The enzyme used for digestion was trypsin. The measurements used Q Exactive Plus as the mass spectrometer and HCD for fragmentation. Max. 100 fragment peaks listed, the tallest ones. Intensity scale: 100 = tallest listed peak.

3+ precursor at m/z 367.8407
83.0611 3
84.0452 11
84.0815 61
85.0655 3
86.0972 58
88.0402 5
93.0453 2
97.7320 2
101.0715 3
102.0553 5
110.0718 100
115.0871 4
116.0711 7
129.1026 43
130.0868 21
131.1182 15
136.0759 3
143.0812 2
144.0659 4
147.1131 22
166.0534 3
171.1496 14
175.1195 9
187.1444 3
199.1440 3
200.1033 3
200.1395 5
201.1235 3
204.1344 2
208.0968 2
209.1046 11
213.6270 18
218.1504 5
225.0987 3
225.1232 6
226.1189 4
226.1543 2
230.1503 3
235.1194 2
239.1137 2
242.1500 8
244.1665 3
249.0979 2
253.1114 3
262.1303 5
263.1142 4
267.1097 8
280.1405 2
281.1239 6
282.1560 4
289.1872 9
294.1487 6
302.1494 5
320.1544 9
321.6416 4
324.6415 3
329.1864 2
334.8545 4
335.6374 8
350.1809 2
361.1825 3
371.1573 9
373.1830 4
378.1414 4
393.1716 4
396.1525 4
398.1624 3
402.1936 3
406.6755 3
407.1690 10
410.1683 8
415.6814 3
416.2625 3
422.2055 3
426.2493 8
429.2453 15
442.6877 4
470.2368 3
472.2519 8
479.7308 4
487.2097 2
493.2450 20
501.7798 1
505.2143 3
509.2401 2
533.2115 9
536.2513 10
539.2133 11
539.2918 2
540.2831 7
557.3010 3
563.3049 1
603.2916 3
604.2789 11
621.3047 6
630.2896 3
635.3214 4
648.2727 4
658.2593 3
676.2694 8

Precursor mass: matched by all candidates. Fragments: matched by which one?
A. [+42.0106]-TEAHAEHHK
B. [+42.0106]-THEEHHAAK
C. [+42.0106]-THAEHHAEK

Candidate B.

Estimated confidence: confident, 99%
Peak labels:
| m/z | ion |
|---|---|
| 84.0452 | E-H2O immonium |
| 84.0815 | K-NH3 immonium |
| 102.0553 | E immonium |
| 110.0718 | H immonium |
| 116.0711 | a1 |
| 129.1026 | y1-H2O |
| 130.0868 | y1-NH3 |
| 144.0659 | b1 |
| 147.1131 | y1 |
| 200.1395 | y2-H2O |
| 201.1235 | y2-NH3 |
| 213.6270 | y4++ |
| 218.1504 | y2 |
| 263.1142 | b2-H2O |
| 280.1405 | internal HAA |
| 281.1239 | b2 |
| 282.1560 | y5++ |
| 289.1872 | y3 |
| 320.1544 | y8+++ |
| 378.1414 | internal HEE-H2O |
| 396.1525 | internal HEE |
| 398.1624 | b6-H2O++ |
| 402.1936 | y7-H2O++ |
| 407.1690 | b6++ |
| 410.1683 | b3 |
| 426.2493 | y4 |
| 442.6877 | b7++ |
| 479.7308 | y8++ |
| 533.2115 | internal HEEH |
| 539.2133 | b4 |
| 563.3049 | y5 |
| 648.2727 | a5 |
| 658.2593 | b5-H2O |
| 676.2694 | b5 |